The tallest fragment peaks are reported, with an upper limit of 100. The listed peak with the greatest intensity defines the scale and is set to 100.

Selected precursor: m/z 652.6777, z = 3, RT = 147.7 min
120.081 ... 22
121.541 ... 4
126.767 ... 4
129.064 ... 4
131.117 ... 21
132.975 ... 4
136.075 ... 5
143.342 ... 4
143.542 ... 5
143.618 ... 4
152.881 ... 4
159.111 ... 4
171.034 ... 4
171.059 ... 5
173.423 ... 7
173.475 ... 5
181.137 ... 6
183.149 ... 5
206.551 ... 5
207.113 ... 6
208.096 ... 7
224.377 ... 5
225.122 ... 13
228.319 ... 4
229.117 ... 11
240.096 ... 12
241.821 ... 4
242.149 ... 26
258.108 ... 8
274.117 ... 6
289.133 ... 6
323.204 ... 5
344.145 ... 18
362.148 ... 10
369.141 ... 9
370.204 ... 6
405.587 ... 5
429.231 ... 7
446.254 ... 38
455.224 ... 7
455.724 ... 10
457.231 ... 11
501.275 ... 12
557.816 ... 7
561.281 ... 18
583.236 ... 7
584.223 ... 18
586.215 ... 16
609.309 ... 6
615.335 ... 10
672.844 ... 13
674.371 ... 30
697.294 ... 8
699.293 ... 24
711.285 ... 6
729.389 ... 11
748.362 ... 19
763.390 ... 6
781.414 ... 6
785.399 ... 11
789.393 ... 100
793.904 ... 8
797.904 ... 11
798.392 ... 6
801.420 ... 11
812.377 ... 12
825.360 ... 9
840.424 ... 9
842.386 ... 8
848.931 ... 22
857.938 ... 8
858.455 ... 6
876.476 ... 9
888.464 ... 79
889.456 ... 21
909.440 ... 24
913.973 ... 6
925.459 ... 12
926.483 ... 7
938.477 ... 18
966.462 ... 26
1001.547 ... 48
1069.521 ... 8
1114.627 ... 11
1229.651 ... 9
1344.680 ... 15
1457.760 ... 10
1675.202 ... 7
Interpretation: LQQELDDLLVDLDHQR(+6)
P(correct): 99%
Calculated monoisotopic mass: 1955.0055 Da | Precursor mass error: +2.9 ppm | Protein: Myosin-9 (MYH9, P35579) | Protein positions: 1418-1433 | Taxon: Homo sapiens | Precursor neutral mass: 1955.011 Da | Residues whose order the peaks leave open: L1-Q2, H14-Q15
Identified fragments:
y6 789.393
y7 888.464
y8 1001.547
y3 446.254
y5 674.371
b2 242.149
y14-H2O²⁺ 848.931
y4 561.281
int LDD 344.145
y11 1344.680
b2-NH3 225.122
y11²⁺ 672.844
int QE-H2O 240.096
y8²⁺ 501.275
int LDDL 457.231
y9 1114.627
int LD 229.117
y13-NH3²⁺ 785.399
y12²⁺ 729.389
y12 1457.760
y10²⁺ 615.335
b7-NH3 825.360
y10 1229.651
y13²⁺ 793.904
y14²⁺ 857.938
b7 842.386
int QE 258.108
y9²⁺ 557.816
y3-NH3 429.231
y1 181.137
b3 370.204

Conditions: The sample derives from Homo sapiens. The study captures proteins bound to CGG repeat RNA inside cells to find regulators of repeat-associated non-AUG (RAN) translation in FXTAS. HEK293T cells were SILAC-labelled, with light cells expressing a PP7-tagged AUG-nLuc control RNA, medium cells a CGG100 repeat RNA and heavy cells a GGGGCC70 repeat RNA. Tagged RNAs were pulled down via FLAG-tagged PP7 coat protein under basal conditions or after thapsigargin-induced stress, in two independent experiments. Sample conditions: strain: HEK293T; material: cells; extract: FLAG pull-down of PP7-tagged RNA. Digest: trypsin. The instrument in this experiment was Orbitrap Fusion; ions were fragmented by HCD.